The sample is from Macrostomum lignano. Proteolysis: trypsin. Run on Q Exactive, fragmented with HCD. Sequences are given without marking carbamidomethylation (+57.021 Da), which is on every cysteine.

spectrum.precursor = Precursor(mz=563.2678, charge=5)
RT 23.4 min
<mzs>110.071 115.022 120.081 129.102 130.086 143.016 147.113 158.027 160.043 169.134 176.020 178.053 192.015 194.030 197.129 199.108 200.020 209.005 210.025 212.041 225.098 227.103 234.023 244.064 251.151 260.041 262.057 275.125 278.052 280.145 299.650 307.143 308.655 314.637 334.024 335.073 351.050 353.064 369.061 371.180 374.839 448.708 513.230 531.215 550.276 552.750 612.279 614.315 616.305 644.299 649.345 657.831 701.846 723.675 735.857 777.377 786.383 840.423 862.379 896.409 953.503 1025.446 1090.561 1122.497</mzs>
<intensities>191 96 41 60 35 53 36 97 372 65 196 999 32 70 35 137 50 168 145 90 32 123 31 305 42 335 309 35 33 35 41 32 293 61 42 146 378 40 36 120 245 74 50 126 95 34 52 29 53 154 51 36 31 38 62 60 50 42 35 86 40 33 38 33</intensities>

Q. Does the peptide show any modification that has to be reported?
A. Nope.

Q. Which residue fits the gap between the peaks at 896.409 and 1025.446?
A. Gap of 129.037 observed, consistent with residue mass 129.043 for glutamate (E).

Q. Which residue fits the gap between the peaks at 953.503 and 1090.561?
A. That is a gap of 137.058, so it matches histidine (H) (residue mass 137.059).

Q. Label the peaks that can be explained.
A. y1 147.113 | y2 307.143 | y4 550.276 | y5 649.345 | y7 896.409 | y7^2+ 448.708 | y8 1025.446 | y8^2+ 513.230 | y9 1122.497 | y9^3+ 374.839 | y10^2+ 612.279 | y19^3+ 723.675 | b5 531.215 | b6 644.299 | b7^2+ 371.180 | b8 840.423 | b9 953.503 | b10 1090.561 | b11^2+ 614.315 | b12^2+ 657.831 | y1-H2O 129.102 | y1-NH3 130.086 | y9-H2O^2+ 552.750 | b14-H2O^2+ 735.857 | b15-H2O^2+ 786.383 | a6 616.305 | Imm-H 110.071

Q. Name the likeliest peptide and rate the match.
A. GSDRDLPVLHHSSSTTPESCVSRCK
Match confidence: secure, 99%

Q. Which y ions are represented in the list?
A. y1, y2, y4, y5, y7, y8, y9, y10 and y19.

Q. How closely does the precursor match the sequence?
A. theoretical_mz=563.2678; error=-0.1 ppm.

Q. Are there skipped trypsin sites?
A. Yes: after R4 and R23 (2 in all).

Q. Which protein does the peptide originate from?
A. WSC domain-containing protein (BOX15_Mlig001756g3, A0A267ESG6), residues 33 to 57 (other genes whose proteins hold it: 2).